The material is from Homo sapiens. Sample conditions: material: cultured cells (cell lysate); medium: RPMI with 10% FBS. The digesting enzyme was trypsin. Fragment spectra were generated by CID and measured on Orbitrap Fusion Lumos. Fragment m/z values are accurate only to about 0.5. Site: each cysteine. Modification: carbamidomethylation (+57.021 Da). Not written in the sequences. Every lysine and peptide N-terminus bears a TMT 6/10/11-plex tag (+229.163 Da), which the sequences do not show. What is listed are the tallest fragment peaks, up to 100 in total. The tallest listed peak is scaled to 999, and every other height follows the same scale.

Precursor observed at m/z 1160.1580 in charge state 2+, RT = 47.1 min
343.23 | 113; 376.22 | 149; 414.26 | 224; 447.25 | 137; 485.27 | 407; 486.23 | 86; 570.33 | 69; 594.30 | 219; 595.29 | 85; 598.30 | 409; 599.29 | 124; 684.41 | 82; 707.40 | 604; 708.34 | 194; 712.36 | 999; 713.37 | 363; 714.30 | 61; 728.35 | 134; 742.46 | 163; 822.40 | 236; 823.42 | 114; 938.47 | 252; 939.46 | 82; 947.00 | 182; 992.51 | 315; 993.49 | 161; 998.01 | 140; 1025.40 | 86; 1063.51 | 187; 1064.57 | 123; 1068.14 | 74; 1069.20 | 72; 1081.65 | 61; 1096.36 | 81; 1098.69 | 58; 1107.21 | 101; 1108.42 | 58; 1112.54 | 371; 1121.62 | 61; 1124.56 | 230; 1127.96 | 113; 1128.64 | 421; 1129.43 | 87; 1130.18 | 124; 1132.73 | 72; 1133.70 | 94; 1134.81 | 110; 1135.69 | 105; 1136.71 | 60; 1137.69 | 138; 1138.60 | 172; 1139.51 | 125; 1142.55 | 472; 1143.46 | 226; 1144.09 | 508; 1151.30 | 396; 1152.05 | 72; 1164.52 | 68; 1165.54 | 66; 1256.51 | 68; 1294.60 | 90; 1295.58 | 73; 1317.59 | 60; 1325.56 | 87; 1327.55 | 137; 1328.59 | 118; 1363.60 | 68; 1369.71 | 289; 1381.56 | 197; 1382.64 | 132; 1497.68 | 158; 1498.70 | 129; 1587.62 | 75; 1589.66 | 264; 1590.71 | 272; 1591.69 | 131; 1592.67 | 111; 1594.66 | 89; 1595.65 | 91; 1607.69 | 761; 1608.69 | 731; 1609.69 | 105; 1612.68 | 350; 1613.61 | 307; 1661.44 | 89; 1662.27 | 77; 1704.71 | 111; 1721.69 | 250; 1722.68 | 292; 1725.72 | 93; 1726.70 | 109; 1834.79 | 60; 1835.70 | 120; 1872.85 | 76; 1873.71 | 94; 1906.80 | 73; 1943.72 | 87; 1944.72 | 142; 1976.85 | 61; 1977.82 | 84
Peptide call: unidentified